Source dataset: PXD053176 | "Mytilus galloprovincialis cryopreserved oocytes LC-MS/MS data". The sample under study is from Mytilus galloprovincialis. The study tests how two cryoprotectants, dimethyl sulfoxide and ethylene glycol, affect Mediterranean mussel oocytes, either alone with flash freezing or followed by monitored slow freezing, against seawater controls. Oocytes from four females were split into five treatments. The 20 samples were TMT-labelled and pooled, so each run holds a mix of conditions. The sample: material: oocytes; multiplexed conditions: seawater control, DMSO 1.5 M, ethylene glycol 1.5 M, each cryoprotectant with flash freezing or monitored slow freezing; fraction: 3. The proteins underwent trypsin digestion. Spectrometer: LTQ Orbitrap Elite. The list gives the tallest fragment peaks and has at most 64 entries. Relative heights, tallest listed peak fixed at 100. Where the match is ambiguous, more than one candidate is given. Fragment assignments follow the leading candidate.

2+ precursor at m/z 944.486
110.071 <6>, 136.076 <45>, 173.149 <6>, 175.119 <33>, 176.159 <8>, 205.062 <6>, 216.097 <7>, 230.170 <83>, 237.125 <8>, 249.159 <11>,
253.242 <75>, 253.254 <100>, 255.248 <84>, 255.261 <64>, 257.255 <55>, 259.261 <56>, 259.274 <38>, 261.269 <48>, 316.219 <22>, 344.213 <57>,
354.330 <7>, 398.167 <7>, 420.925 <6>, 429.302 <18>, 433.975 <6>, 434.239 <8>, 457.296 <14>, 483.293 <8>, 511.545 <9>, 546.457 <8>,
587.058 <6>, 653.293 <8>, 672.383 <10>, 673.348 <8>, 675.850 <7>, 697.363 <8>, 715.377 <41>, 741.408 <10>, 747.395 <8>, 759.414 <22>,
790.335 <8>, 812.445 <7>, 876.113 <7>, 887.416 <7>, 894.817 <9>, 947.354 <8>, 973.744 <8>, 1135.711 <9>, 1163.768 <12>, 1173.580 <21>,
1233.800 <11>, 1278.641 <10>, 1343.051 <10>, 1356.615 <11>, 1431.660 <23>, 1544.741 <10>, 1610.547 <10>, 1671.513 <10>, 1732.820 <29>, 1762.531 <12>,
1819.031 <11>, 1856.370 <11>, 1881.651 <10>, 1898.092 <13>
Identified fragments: 175.119 = y1 +R; 715.377 = y5; 887.416 = y7 +GD; 1431.660 = y12; 1544.741 = y13 +I; 344.213 = b1 +(tmt)-N; 457.296 = b2 +I; 672.383 = b4 +SQ; 759.414 = b5 +S; 1173.580 = b9; 434.239 = y3-NH3; 697.363 = y5-H2O; 741.408 = b5-H2O; 316.219 = a1; 429.302 = a2; 136.076 = Y immonium; 230.170 = cleaved tag
Sequences that fit:
1. (tmt)-NISQSIEGDYTYLR - 99%
Modifications: a TMT 6/10/11-plex tag on the N-terminus
Matched intensity: 33%
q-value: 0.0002
Observed mass: 1886.957 Da